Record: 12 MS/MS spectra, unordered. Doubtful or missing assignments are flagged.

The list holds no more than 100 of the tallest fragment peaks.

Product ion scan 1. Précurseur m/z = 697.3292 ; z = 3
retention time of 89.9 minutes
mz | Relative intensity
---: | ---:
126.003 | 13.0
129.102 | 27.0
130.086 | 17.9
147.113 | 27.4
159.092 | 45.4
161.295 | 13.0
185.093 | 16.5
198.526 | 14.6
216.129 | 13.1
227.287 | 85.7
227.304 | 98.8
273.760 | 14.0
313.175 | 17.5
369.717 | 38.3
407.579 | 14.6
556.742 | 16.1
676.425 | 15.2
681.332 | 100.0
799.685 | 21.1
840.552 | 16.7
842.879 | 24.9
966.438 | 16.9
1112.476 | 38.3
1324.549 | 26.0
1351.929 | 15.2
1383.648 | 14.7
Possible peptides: no reliable match

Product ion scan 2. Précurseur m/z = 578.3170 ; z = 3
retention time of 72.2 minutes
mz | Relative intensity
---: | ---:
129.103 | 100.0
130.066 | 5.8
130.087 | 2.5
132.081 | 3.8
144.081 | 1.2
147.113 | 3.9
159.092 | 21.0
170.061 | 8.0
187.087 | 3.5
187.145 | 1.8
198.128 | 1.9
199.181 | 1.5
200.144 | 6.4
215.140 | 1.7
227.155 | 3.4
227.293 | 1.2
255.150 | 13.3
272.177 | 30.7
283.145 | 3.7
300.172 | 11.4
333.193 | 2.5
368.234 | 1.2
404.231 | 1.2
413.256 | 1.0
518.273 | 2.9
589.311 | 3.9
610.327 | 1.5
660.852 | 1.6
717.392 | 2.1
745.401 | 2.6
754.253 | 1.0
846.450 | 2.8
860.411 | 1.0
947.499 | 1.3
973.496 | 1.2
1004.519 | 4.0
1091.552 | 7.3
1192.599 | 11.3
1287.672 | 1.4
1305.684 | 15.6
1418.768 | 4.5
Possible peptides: no peptide assigned

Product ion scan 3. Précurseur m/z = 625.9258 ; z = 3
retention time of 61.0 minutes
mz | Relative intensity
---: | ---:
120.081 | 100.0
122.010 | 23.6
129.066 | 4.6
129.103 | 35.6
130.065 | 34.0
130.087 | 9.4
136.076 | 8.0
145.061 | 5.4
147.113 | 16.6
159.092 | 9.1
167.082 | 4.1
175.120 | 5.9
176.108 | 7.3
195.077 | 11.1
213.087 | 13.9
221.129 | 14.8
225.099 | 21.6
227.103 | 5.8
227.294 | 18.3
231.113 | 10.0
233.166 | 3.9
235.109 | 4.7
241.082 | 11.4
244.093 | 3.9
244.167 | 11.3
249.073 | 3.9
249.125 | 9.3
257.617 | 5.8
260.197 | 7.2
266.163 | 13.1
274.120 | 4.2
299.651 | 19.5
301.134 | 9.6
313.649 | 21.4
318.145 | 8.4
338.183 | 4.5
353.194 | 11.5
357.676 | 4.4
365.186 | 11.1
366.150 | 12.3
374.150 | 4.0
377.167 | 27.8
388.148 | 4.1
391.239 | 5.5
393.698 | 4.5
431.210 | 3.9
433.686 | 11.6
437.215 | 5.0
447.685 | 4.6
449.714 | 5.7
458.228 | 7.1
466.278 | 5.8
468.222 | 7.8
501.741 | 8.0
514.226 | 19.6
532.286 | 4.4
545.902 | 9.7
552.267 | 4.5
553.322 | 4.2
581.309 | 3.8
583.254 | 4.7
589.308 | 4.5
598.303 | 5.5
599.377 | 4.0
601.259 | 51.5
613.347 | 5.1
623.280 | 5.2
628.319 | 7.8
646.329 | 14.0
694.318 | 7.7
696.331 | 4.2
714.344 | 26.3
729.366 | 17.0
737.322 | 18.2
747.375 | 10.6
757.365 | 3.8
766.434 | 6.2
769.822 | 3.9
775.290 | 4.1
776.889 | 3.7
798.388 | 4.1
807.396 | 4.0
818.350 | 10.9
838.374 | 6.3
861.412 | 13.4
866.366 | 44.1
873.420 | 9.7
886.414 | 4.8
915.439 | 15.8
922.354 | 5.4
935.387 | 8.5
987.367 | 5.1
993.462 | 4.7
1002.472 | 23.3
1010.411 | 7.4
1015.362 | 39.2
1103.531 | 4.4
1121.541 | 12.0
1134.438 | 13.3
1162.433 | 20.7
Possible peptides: not identified

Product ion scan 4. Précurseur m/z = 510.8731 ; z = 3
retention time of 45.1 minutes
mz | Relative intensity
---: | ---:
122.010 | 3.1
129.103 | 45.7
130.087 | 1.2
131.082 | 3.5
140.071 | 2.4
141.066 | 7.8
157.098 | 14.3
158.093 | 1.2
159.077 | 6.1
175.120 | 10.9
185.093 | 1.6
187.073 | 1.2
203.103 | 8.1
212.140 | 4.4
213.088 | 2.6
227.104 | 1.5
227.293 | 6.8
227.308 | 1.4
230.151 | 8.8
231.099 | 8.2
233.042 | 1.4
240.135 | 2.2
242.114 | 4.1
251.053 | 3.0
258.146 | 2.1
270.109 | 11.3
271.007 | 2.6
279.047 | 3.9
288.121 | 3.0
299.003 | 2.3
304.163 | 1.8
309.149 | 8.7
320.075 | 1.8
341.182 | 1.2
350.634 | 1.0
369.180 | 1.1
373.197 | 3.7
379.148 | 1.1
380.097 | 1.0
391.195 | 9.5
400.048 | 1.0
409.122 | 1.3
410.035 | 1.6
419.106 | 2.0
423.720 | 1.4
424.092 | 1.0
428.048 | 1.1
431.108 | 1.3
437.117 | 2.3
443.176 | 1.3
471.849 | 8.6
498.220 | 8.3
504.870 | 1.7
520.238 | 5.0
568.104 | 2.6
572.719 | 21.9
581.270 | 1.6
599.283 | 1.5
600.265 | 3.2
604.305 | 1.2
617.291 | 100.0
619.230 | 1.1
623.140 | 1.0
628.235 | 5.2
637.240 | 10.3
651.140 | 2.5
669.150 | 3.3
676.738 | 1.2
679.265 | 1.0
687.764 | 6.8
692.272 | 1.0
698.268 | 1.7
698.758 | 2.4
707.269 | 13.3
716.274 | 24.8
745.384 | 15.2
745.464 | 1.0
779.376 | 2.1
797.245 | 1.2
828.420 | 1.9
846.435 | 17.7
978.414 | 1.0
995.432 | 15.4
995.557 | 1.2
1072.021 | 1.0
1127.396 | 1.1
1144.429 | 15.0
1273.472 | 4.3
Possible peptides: no peptide assigned

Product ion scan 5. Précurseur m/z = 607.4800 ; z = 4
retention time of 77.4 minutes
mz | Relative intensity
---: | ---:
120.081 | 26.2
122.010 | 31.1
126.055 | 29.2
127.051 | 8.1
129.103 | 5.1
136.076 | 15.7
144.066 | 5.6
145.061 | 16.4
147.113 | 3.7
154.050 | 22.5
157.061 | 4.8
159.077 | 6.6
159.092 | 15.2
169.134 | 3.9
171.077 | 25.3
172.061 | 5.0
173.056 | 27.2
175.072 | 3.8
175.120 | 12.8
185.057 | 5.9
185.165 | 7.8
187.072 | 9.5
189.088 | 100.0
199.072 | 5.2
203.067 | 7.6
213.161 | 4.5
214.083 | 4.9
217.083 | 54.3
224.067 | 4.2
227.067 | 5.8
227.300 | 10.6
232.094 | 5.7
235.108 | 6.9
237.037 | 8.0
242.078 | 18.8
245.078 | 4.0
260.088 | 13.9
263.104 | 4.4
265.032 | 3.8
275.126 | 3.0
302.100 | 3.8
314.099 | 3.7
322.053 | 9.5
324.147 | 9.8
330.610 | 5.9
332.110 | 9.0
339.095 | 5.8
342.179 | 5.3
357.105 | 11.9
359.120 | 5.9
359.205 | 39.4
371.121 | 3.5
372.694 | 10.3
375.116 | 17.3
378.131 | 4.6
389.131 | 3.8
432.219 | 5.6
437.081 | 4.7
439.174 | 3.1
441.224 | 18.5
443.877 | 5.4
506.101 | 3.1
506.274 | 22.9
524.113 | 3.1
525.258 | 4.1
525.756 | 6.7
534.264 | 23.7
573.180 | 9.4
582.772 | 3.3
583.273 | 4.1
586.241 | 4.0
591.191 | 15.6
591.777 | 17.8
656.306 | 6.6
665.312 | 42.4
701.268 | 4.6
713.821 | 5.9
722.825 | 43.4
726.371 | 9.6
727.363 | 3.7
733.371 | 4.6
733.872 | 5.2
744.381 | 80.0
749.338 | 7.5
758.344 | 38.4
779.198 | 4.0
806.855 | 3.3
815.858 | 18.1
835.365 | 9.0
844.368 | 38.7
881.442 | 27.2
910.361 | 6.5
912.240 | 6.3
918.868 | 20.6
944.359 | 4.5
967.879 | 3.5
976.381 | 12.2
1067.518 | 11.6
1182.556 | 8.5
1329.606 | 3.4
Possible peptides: no confident match

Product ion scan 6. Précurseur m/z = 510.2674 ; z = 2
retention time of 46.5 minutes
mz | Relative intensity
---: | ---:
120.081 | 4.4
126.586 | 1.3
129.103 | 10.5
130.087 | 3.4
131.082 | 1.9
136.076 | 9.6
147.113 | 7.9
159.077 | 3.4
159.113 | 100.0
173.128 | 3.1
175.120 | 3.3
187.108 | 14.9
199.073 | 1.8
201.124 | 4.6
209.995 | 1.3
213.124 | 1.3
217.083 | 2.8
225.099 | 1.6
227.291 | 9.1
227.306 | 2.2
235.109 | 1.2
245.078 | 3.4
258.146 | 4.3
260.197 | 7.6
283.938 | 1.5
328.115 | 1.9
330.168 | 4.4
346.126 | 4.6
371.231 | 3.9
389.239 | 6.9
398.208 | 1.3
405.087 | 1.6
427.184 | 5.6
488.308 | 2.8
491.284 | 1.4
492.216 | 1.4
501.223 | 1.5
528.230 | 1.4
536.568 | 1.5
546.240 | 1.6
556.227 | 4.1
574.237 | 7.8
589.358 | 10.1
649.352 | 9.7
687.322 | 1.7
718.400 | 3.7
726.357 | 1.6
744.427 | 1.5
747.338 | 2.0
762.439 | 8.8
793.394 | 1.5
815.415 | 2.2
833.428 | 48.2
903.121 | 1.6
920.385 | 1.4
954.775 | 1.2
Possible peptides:
1. VSDELSELK, probability 90%
Precursor mass error: +2.0 ppm
Assigned peaks: y1-H2O = 129.103; y1-NH3 = 130.087; y1 = 147.113; a2 = 159.113; int(LS-CO) = 173.128; b2 = 187.108; int(SE-H2O) = 199.073; int(LS) = 201.124; int(SE) = 217.083; int(DE) = 245.078; y2 = 260.197; int(ELS) = 330.168; y3-H2O = 371.231; y3 = 389.239; y5 = 589.358; y6 = 718.400; y7-H2O = 815.415; y7 = 833.428

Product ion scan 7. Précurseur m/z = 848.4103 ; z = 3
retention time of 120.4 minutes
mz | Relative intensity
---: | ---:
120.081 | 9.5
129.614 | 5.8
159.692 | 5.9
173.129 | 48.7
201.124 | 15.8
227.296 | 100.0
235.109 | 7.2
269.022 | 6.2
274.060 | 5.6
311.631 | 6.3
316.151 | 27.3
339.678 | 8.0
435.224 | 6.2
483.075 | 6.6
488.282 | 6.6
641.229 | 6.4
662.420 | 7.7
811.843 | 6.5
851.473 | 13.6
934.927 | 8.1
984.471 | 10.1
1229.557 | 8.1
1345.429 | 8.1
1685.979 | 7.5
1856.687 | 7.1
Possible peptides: unknown

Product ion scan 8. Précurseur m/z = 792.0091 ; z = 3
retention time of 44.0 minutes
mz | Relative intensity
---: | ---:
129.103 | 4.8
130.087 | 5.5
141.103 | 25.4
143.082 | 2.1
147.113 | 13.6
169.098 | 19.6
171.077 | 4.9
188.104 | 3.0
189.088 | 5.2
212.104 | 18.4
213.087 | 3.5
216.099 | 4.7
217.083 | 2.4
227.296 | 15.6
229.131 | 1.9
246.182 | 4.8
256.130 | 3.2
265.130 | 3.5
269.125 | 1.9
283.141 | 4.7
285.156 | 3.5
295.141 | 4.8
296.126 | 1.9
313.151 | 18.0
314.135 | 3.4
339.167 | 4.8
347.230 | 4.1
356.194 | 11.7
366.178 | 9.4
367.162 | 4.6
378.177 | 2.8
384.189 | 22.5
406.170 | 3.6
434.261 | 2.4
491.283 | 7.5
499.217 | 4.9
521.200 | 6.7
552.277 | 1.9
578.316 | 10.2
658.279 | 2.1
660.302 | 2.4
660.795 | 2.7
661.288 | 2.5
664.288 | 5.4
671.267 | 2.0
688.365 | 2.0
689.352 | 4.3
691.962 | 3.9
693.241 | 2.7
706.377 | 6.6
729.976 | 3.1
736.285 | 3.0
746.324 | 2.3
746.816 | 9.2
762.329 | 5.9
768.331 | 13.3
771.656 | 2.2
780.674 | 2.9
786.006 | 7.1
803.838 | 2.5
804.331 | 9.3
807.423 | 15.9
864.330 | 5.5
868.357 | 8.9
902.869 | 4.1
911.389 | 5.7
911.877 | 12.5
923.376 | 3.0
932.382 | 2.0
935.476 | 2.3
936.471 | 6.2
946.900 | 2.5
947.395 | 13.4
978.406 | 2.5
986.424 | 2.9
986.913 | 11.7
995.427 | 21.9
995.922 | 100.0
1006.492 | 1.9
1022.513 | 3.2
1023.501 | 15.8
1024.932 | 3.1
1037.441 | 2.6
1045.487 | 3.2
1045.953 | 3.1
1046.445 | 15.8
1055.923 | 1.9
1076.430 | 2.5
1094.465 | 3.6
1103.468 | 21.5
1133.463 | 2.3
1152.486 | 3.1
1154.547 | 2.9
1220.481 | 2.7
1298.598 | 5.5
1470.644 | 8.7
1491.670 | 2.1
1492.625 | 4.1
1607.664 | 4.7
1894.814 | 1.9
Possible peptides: unknown

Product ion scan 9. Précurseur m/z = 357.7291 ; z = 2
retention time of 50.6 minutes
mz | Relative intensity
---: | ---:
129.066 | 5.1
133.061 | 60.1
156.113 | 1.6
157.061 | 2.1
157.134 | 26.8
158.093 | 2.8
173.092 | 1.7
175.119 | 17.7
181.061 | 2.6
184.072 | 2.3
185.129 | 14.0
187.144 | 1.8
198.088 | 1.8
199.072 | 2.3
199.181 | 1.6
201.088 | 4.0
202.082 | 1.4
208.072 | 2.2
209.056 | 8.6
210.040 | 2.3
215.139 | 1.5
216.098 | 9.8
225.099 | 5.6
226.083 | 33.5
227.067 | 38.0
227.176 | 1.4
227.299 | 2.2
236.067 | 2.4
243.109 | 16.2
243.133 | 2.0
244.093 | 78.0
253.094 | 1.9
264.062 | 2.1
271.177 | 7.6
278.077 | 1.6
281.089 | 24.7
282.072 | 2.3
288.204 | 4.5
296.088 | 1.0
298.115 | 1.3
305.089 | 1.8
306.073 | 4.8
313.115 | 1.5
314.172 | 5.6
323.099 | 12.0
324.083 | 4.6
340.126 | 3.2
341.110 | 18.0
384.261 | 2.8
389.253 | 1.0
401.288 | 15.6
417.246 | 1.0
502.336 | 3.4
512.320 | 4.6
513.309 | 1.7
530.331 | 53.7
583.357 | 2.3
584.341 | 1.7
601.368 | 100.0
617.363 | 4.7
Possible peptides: unidentified

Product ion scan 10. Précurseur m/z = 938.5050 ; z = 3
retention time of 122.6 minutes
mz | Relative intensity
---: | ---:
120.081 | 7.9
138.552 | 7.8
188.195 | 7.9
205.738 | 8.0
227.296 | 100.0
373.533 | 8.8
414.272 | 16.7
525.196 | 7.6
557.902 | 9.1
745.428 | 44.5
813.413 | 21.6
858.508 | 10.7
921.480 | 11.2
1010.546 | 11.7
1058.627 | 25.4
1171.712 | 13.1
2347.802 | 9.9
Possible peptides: unidentified

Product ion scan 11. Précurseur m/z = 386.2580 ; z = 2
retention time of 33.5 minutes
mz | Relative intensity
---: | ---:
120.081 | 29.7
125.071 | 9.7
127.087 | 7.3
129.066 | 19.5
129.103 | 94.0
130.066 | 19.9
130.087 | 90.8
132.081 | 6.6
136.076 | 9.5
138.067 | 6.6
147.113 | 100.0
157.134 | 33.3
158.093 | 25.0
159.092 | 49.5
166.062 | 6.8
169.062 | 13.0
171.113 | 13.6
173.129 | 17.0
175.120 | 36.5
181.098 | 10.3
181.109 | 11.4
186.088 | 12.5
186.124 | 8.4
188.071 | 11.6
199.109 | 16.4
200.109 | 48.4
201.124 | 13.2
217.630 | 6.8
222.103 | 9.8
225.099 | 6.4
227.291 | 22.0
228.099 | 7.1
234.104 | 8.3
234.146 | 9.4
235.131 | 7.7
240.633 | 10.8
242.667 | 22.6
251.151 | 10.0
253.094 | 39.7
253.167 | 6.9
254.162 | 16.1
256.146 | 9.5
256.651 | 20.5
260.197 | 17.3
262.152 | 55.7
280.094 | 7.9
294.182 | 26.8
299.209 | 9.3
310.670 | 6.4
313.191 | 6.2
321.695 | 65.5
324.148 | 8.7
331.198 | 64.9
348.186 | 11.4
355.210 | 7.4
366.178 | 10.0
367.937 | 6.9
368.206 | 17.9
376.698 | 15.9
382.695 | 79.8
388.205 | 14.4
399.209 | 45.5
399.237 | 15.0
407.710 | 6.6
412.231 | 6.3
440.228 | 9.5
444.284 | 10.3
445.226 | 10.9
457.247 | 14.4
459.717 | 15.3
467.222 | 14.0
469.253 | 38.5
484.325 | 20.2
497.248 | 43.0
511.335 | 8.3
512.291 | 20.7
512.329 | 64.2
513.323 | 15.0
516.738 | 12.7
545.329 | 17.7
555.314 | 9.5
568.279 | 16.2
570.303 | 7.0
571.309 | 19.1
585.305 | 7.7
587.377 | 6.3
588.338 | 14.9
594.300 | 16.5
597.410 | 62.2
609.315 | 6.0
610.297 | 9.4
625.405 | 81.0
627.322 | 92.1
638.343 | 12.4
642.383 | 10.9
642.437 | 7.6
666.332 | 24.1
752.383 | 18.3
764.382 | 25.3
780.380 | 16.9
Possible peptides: unassigned

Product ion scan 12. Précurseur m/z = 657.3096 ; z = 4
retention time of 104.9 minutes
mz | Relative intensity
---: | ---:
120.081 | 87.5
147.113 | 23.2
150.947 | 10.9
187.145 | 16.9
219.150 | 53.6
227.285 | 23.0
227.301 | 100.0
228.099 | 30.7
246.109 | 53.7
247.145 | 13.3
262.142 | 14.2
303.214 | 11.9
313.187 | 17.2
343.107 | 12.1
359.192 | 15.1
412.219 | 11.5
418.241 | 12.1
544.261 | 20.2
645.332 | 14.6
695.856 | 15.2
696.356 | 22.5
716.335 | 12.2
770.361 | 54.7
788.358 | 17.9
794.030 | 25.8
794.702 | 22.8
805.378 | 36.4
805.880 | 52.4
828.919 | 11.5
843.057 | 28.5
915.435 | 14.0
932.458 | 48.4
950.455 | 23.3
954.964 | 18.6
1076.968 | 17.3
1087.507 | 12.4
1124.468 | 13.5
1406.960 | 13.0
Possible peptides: no confident match

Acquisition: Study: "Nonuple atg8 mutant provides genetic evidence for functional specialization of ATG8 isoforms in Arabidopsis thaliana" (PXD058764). The sample comes from Arabidopsis thaliana. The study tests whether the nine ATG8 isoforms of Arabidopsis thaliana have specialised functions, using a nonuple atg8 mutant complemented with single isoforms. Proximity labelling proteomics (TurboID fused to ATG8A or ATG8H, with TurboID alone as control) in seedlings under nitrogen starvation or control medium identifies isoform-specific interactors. Recorded for this sample: strain: Col-0; material: seedlings, 7-day-old; extract: streptavidin pull-down of biotinylated proteins, on-bead trypsin digest. Proteins were digested with trypsin. The mass spectrometer used was Orbitrap Exploris 480, with HCD as the fragmentation method.